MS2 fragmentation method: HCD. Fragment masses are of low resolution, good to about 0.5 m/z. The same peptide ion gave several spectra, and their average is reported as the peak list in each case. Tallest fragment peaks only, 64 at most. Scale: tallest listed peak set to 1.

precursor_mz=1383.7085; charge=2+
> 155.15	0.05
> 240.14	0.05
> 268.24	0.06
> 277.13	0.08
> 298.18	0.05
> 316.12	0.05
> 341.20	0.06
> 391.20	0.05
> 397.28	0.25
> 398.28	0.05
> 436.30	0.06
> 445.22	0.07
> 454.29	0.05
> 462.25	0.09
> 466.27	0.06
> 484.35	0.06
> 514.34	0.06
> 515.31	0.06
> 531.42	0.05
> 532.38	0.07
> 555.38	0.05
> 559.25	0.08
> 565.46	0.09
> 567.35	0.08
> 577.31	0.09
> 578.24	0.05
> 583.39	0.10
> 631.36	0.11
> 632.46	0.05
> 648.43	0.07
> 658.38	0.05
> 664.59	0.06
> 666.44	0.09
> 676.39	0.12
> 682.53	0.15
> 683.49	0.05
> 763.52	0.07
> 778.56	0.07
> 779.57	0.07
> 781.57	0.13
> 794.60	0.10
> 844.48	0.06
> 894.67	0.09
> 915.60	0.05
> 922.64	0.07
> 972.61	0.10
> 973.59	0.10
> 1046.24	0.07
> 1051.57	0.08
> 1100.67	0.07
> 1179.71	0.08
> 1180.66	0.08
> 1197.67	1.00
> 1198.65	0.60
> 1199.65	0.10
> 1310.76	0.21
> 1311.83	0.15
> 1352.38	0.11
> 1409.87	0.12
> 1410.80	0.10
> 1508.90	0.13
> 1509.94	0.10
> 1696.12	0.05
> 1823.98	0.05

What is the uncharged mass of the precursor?
2765.402 Da [(m/z − 1.00728) × 2].

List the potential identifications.
1) GGFEADVPGLESVVVIPGAGHFVQQEK	99%

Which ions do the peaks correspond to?
ion	m/z
b4	391.20
b5-NH3	445.22
b5	462.25
y4-H2O	514.34
y4-NH3	515.31
y4	532.38
b6-H2O	559.25
b6	577.31
y5	631.36
y5 isotope	632.46
a7	648.43
b7-H2O	658.38
b7	676.39
y6	778.56
y8	972.61
y20²⁺	1046.24
y10	1100.67
y11-H2O or y23-H2O²⁺	1179.71
y11	1197.67
y11 isotope	1198.65
y12	1310.76
y12 isotope	1311.83
y13	1409.87
y13 isotope	1410.80
y14	1508.90
y14 isotope	1509.94

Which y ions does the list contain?
y4, y5, y6, y8, y10, y11, y12, y13, y14 and y20.